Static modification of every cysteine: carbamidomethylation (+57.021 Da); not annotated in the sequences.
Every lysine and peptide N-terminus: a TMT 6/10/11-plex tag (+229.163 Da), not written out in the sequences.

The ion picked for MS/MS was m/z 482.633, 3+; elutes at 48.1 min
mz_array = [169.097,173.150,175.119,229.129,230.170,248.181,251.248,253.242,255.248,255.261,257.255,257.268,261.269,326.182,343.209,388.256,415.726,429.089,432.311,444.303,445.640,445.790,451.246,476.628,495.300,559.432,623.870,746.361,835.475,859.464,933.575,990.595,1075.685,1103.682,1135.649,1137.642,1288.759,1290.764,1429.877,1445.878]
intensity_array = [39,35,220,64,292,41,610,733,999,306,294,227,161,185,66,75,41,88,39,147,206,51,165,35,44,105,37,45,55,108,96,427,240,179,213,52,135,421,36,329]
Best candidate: KGTTSGIPAR
Estimated probability: 99%
Next best: none
Mods: only the fixed ones | Calculated mass: 1444.8768 Da | Backbone bonds with an ion: 5 of 9 | Neutral mass: 1444.877 Da
Peaks accounted for: 175.12 y1, 343.21 y3, 859.46 y9, 933.58 b5, 990.60 b6, 1103.68 b7, 229.13 y2-NH3, 326.18 y3-NH3, 559.43 a1, 1075.69 a7, 476.63 precursor-H2O^3, 1445.88 precursor, 230.17 whole tag

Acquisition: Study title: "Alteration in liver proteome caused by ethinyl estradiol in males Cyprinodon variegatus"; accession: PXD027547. Source organism: Cyprinodon variegatus. For digestion, trypsin was used. Instrument = LTQ Orbitrap Elite.